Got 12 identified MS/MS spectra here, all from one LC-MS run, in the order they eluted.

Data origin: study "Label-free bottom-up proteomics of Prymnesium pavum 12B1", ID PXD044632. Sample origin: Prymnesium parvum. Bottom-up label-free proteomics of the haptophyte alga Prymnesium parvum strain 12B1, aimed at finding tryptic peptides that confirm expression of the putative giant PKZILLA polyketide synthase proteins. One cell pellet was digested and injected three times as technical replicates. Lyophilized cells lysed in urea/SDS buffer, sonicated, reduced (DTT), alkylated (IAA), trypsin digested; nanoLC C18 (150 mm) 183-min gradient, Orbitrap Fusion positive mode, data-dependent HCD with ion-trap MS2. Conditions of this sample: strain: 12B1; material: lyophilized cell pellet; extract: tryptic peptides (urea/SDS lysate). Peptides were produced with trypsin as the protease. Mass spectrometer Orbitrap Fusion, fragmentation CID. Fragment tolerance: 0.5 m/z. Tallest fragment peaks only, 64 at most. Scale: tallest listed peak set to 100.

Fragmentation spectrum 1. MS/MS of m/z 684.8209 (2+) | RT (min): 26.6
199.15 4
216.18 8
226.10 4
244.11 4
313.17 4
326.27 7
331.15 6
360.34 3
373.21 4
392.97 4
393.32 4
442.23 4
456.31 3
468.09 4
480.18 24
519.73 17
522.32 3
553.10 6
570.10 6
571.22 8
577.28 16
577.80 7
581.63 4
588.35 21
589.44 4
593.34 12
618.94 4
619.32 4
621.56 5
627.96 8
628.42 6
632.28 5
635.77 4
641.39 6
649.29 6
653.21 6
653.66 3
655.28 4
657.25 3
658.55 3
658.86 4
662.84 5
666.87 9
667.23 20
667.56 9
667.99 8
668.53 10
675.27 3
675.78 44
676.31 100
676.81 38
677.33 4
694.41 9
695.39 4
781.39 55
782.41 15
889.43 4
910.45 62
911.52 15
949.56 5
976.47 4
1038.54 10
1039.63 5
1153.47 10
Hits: {"NTDKESTLSSMR": "99%"}
Mass error: -5.7 ppm
Intensity explained: 62%
Species: Prymnesium parvum
Order taken from the database: S10-R12
Matched peaks: 393.32: y3 +SMR; 480.18: y4 +S; 593.34: y5 +L; 694.41: y6 +T; 781.39: y7 +S; 910.45: y8 +E; 1038.54: y9 +K; 519.73: y9++; 1153.47: y10 +D; 577.28: y10++; 627.96: y11++ +T; 216.18: b2 +NT; 331.15: b3 +D; 588.35: b5 +KE; 675.27: b6 +S; 889.43: b8 +TL; 976.47: b9 +S; 199.15: b2-NH3; 313.17: b3-H2O; 442.23: b4-NH3; 571.22: b5-NH3; 657.25: b6-H2O; 676.31: prec-H2O++; 589.44: b5 iso1; 695.39: y6 iso1; 782.41: y7 iso1; 911.52: y8 iso1; 1039.63: y9 iso1

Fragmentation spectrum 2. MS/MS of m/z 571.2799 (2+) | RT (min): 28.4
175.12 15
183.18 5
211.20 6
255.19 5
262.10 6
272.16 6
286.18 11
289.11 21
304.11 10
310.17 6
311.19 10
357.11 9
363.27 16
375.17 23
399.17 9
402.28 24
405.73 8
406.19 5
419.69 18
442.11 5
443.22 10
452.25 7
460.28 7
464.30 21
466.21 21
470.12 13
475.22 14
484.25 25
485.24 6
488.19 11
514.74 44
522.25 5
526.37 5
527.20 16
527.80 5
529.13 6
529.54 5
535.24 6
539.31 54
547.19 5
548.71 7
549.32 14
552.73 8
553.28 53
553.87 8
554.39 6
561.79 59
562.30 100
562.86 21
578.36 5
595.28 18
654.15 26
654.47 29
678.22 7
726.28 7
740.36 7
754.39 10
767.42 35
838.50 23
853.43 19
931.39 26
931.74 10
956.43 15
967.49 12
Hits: {"SSEALDHLNR": "99%"}
Mass error: -6.2 ppm
Intensity explained: 45%
Species: Prymnesium parvum
Order taken from the database: S2-E3, N9-R10
Matched peaks: 289.11: y2 +NR; 402.28: y3 +L; 539.31: y4 +H; 654.47: y5 +D; 767.42: y6 +L; 838.50: y7 +A; 419.69: y7++; 527.80: y9++ +SE; 304.11: b3 +SSE; 375.17: b4 +A; 488.19: b5 +L; 740.36: b7 +DH; 853.43: b8 +L; 272.16: y2-NH3; 522.25: y4-NH3; 286.18: b3-H2O; 357.11: b4-H2O; 460.28: a5; 175.12: b2 or y1; 484.25: y8++ or b9++; 967.49: y8 or b9; 562.30: prec-H2O++

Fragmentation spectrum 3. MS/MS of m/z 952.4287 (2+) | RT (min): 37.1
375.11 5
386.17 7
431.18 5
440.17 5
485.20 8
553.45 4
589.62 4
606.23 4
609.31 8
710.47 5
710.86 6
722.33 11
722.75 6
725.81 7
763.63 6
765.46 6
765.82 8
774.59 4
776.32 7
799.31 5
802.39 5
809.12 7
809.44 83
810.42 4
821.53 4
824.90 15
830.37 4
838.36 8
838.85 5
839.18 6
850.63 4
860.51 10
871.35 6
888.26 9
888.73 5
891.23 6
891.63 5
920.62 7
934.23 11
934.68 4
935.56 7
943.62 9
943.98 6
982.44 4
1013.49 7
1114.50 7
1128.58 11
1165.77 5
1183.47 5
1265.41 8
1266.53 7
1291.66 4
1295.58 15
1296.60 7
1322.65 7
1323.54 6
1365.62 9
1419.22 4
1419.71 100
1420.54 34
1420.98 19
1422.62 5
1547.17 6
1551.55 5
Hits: {"VEGAQPGHDYQLSGSAC[+57.0215]K": "99%"}
Mass error: -5.3 ppm
Intensity explained: 57%
Species: Prymnesium parvum
Order taken from the database: V1-E2, G7-H8, Y10-Q11, S13-K18
Matched peaks: 609.31: y6; 722.33: y7 +L; 1013.49: y9 +YQ; 1128.58: y10 +D; 1322.65: y12 +GH; 1419.71: y13 +P; 710.47: y13++; 774.59: y14++ +Q; 809.44: y15++ +A; 838.36: y16++ +G; 485.20: b5; 776.32: b8 +PGH; 891.23: b9 +D; 1295.58: b12 +YQL; 1365.62: b13-NH3; 1422.62: b14-NH3; 765.82: y14-H2O++ or y14-NH3++; 943.62: prec-H2O++; 1296.60: b12 iso1; 1323.54: y12 iso1; 1420.54: y13 iso1

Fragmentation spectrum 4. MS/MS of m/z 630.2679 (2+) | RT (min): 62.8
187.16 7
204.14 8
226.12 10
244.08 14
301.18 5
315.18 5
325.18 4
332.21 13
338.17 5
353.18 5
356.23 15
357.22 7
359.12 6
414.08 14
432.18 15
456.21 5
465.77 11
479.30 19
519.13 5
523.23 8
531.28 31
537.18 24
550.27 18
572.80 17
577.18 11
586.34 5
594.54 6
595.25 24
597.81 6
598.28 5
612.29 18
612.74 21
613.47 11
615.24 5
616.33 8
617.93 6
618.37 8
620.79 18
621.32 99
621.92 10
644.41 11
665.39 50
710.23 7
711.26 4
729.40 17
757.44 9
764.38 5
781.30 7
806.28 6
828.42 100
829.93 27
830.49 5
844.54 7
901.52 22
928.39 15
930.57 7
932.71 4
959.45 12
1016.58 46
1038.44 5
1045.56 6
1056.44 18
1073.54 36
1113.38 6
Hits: {"GEGGMYDAFQGK": "99%"}
Mass error: -6.0 ppm
Intensity explained: 60%
Species: Prymnesium parvum
Order taken from the database: G1-E2
Matched peaks: 204.14: y2 +GK; 332.21: y3 +Q; 479.30: y4 +F; 550.27: y5 +A; 665.39: y6 +D; 828.42: y7 +Y; 959.45: y8 +M; 1016.58: y9 +G; 1073.54: y10 +G; 537.18: y10++; 244.08: b3 +GEG; 301.18: b4 +G; 432.18: b5 +M; 595.25: b6 +Y; 710.23: b7 +D; 781.30: b8 +A; 928.39: b9 +F; 1056.44: b10 +Q; 1113.38: b11 +G; 315.18: y3-NH3; 226.12: b3-H2O; 414.08: b5-H2O; 577.18: b6-H2O; 1038.44: b10-H2O; 621.32: prec-H2O++

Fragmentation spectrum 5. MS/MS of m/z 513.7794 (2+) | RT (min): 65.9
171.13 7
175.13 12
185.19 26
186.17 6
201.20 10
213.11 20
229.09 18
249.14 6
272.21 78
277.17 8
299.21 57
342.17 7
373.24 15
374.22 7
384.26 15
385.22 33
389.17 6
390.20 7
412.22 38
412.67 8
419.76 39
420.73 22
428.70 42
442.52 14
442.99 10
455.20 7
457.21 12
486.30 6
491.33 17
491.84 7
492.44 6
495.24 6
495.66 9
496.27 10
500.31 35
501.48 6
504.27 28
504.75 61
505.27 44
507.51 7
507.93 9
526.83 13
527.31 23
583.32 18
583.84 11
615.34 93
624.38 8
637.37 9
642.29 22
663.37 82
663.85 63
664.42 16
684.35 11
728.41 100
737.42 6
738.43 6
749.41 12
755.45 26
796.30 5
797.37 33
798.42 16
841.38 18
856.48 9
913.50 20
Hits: {"LGQLDDLPR": "99%"}
Mass error: -6.1 ppm
Intensity explained: 50%
Species: Prymnesium parvum
Order taken from the database: none
Matched peaks: 175.13: y1 +R; 272.21: y2 +P; 385.22: y3 +L; 500.31: y4 +D; 615.34: y5 +D; 728.41: y6 +L; 856.48: y7 +Q; 428.70: y7++; 913.50: y8 +G; 457.21: y8++; 171.13: b2 +LG; 299.21: b3 +Q; 412.22: b4 +L; 527.31: b5 +D; 642.29: b6 +D; 755.45: b7 +L; 624.38: b6-H2O; 737.42: b7-H2O; 384.26: a4; 504.75: prec-H2O++; 501.48: y4 iso1

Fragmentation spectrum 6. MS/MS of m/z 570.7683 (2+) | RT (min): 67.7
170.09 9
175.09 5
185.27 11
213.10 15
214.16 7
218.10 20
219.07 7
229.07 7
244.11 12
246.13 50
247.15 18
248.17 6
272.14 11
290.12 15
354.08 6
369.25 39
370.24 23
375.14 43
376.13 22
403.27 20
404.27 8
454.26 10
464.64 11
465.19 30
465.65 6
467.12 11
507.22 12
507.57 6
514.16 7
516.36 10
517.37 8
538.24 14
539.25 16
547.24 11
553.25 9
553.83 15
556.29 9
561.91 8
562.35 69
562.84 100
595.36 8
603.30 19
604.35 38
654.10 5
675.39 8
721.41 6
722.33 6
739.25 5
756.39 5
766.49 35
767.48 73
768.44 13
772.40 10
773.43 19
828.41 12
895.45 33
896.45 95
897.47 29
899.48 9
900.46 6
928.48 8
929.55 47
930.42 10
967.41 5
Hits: {"NMEYSIIDR": "99%"}
Mass error: -5.3 ppm
Intensity explained: 24%
Species: Prymnesium parvum
Order taken from the database: N1-M2
Matched peaks: 175.09: y1 +R; 290.12: y2 +D; 403.27: y3 +I; 516.36: y4 +I; 603.30: y5 +S; 766.49: y6 +Y; 895.45: y7 +E; 246.13: b2 +NM; 375.14: b3 +E; 538.24: b4 +Y; 272.14: y2-H2O; 229.07: b2-NH3; 721.41: b6-NH3; 218.10: a2; 561.91: prec-H2O++

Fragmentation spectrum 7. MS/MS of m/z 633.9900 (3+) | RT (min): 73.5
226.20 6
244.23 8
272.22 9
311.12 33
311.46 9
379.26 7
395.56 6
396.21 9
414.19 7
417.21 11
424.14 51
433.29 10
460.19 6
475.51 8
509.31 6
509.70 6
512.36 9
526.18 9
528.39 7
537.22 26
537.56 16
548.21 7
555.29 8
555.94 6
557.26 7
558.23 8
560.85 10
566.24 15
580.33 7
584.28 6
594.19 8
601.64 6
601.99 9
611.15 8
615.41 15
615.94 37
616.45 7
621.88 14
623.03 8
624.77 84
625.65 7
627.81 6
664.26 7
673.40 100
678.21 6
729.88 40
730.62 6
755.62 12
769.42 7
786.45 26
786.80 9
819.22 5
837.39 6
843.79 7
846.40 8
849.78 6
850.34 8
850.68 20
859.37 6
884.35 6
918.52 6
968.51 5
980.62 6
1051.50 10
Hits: {"EAQLLDVREPDETSLGK": "90%"}
Mass error: -5.4 ppm
Intensity explained: 53%
Species: Prymnesium parvum
Order taken from the database: E1-A2, R8-E9, P10-K17
Matched peaks: 846.40: y8; 566.24: y10++ +RE; 615.94: y11++ +V; 673.40: y12++ +D; 729.88: y13++ +L; 786.45: y14++ +L; 850.68: y15++ +Q; 555.29: b5; 769.42: b7 +DV; 311.12: b3-H2O; 537.22: b5-H2O; 624.77: b11-H2O++; 424.14: y8++ or b4-H2O

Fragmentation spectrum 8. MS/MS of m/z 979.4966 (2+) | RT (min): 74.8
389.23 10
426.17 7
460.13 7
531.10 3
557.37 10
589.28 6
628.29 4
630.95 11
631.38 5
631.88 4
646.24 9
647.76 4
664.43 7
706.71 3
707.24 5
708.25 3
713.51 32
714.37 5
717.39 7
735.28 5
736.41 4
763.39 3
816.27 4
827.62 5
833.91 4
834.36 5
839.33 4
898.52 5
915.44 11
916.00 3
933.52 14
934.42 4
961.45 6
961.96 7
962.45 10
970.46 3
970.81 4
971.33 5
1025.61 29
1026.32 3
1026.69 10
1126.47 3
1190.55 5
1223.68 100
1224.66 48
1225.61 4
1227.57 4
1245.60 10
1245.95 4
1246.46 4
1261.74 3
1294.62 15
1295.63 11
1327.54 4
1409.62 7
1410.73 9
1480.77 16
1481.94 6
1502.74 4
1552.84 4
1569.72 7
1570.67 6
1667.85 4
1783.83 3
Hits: {"YQSVADAPTPTNPNITLR": "99%"}
Mass error: -6.1 ppm
Intensity explained: 66%
Species: Prymnesium parvum
Order taken from the database: Y1-Q2, S3-V4, A5-D6, P8-T9, P10-T11, P13-I15, T16-L17
Matched peaks: 389.23: y3 +TLR; 713.51: y6 +PNI; 827.62: y7 +N; 1025.61: y9 +PT; 1223.68: y11 +PT; 1294.62: y12 +A; 1480.77: y14 +AD; 833.91: y16++ +SV; 664.43: b6; 735.28: b7 +A; 933.52: b9 +PT; 1245.60: b12 +PTN; 1569.72: b15 +PNI; 1783.83: b17 +TL; 460.13: b4-H2O; 646.24: b6-H2O; 717.39: b7-H2O; 915.44: b9-H2O; 1227.57: b12-H2O; 1552.84: b15-NH3; 970.46: prec-H2O++; 714.37: y6 iso1; 934.42: b9 iso1; 1224.66: y11 iso1; 1295.63: y12 iso1; 1481.94: y14 iso1; 1570.67: b15 iso1

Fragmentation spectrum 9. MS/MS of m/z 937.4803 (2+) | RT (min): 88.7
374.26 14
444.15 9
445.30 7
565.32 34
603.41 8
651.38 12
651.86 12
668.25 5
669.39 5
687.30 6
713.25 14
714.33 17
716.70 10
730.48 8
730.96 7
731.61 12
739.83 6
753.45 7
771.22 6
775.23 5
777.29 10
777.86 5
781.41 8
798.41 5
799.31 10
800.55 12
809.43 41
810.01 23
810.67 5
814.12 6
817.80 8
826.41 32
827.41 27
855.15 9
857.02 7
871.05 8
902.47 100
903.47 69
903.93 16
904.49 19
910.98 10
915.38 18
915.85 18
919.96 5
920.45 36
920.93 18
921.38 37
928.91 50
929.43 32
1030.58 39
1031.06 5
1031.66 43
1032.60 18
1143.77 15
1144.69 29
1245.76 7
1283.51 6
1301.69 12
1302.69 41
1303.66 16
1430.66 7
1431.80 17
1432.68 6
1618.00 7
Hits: {"AWWEGTIKPQMTAGGLK": "90%"}
Mass error: -5.1 ppm
Intensity explained: 39%
Species: Prymnesium parvum
Order taken from the database: A1-W3, G5-T6, P9-A13, G14-K17
Matched peaks: 374.26: y4; 902.47: y9; 1030.58: y10 +K; 1143.77: y11 +I; 1301.69: y13 +GT; 651.38: y13++; 1430.66: y14 +E; 444.15: b3 +AWW; 731.61: b6 +EGT; 713.25: b6-H2O; 714.33: b6-NH3; 826.41: b7-H2O; 928.91: prec-H2O++; 929.43: prec-NH3++; 903.47: y9 iso1

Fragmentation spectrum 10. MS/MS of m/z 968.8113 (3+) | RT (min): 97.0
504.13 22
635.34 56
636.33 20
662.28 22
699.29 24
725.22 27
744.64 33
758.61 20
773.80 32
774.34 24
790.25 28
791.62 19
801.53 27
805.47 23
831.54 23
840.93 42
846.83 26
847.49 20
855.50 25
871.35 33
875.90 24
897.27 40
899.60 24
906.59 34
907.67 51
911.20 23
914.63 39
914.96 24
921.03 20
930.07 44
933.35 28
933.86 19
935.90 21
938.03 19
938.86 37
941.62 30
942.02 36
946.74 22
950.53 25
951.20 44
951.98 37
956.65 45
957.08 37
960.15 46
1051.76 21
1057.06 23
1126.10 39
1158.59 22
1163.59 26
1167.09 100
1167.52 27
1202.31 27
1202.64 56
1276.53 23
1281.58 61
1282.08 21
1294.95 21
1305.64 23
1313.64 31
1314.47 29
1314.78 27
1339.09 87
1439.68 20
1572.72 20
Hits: {"VQDGTAGYTC[+57.0215]TGFHPDGLILGTGAAAVVR": "90%"}
Mass error: -4.0 ppm
Intensity explained: 26%
Species: Prymnesium parvum
Order taken from the database: G4-T5, G7-Y8, T9-T11, H14-I19, T22-R29
Matched peaks: 744.64: y8; 801.53: y9 +G; 914.63: y10 +L; 773.80: y16++; 847.49: y17++ +F; 875.90: y18++ +G; 1057.06: y21++ +TC[+57.0215]T; 1167.09: y23++ +GY; 1202.64: y24++ +A; 1281.58: y26++ +GT; 1339.09: y27++ +D; 935.90: y28+++ +Q

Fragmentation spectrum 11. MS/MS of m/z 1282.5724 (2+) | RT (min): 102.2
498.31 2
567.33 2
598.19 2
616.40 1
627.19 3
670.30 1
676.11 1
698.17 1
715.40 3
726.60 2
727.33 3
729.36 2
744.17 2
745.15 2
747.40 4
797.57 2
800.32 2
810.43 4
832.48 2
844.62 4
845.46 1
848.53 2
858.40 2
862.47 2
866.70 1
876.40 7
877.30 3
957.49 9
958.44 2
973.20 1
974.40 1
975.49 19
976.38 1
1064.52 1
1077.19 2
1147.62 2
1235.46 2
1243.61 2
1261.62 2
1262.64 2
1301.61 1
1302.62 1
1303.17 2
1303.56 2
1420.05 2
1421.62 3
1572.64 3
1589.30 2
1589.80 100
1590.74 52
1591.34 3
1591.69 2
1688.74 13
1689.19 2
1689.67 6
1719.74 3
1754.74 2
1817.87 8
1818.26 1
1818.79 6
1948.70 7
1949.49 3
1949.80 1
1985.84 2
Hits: {"AC[+57.0215]SLALMEVPAC[+57.0215]NSSYTEEYIR": "90%"}
Mass error: -3.5 ppm
Intensity explained: 71%
Species: Prymnesium parvum
Order taken from the database: A1-M7, P10-A11, N13-S15, T17-R22
Matched peaks: 810.43: y6; 1261.62: y10; 1421.62: y11 +C[+57.0215]; 1589.80: y13 +PA; 1688.74: y14 +V; 1817.87: y15 +E; 747.40: b7; 876.40: b8 +E; 975.49: b9 +V; 1303.56: b12 +PAC[+57.0215]; 1591.69: b15 +NSS; 1754.74: b16 +Y; 1243.61: y10-H2O; 1572.64: y13-NH3; 957.49: b9-H2O; 877.30: b8 iso1; 958.44: b9-H2O iso1; 976.38: b9 iso1; 1262.64: y10 iso1; 1590.74: y13 iso1

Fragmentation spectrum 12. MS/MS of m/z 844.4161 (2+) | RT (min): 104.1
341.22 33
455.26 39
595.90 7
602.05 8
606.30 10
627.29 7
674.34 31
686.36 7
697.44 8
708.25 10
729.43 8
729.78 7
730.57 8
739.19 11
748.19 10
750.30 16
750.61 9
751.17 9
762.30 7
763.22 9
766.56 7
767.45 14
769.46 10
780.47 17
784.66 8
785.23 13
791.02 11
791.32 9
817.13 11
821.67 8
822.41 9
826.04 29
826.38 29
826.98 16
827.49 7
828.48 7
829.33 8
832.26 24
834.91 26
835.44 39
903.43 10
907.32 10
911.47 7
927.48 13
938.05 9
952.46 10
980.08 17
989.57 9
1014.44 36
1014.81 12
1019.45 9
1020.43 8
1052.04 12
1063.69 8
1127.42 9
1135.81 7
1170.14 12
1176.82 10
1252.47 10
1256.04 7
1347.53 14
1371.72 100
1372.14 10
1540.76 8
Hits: {"TSQPFISFEYFPPK": "99%"}
Mass error: -6.9 ppm
Intensity explained: 39%
Species: Prymnesium parvum
Order taken from the database: T1-S2, P4-I6, E9-F11, P12-K14
Matched peaks: 341.22: y3 +PPK; 780.47: y6 +EYF; 927.48: y7 +F; 1014.44: y8 +S; 1371.72: y11 +PFI; 686.36: y11++; 750.30: y12++ +Q; 674.34: b6; 1347.53: b11; 762.30: y6-H2O; 455.26: y7-H2O++; 1019.45: b9-H2O; 835.44: prec-H2O++